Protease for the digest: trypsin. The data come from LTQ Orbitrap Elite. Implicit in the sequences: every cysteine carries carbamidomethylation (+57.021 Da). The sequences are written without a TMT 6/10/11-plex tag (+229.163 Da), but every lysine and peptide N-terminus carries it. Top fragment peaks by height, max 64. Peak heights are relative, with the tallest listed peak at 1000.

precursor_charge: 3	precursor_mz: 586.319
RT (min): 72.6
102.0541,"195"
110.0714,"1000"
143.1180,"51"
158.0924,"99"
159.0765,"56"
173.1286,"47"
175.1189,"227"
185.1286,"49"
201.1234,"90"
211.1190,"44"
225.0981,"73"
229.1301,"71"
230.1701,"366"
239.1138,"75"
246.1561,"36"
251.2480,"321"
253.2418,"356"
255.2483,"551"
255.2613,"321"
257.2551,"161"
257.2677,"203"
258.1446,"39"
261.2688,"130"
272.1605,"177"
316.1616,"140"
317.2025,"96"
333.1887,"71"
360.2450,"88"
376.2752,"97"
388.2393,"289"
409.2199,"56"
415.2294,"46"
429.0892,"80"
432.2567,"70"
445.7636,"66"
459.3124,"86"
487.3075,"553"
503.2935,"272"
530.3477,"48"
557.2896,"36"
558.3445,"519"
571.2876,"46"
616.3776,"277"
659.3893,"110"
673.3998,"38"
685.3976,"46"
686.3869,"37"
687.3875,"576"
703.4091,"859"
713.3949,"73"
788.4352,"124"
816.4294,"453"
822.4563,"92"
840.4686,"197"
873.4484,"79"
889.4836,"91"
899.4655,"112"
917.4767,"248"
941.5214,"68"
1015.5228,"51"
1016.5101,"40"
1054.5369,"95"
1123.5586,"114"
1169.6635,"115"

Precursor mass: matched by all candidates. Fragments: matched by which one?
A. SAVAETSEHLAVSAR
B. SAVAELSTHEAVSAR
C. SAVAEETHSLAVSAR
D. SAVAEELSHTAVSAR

C.

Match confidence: 0.99
Explained peaks: 102.0541: imm. E, 110.0714: imm. H, 158.0924: y1-NH3, 159.0765: int SA, 173.1286: int SL-CO, 175.1189: y1, 185.1286: int LA, 201.1234: int SL, 211.1190: int TH-CO, 225.0981: int HS, 229.1301: y2-NH3, 230.1701: cleaved tag, 239.1138: int TH, 246.1561: y2, 258.1446: int AVS, 272.1605: int SLA, 316.1616: y3-NH3, 317.2025: b1, 333.1887: y3, 360.2450: a2, 388.2393: b2, 409.2199: int HSLA, 415.2294: y4-NH3, 432.2567: y4, 459.3124: a3, 487.3075: b3, 503.2935: y5, 530.3477: a4, 558.3445: b4, 571.2876: b9^2, 616.3776: y6, 659.3893: a5, 685.3976: y7-H2O, 686.3869: y7-NH3, 687.3875: b5, 703.4091: y7, 788.4352: a6, 816.4294: b6, 822.4563: y8-H2O, 840.4686: y8, 889.4836: a7, 899.4655: b7-H2O, 917.4767: b7, 941.5214: y9, 1054.5369: b8, 1123.5586: b9-H2O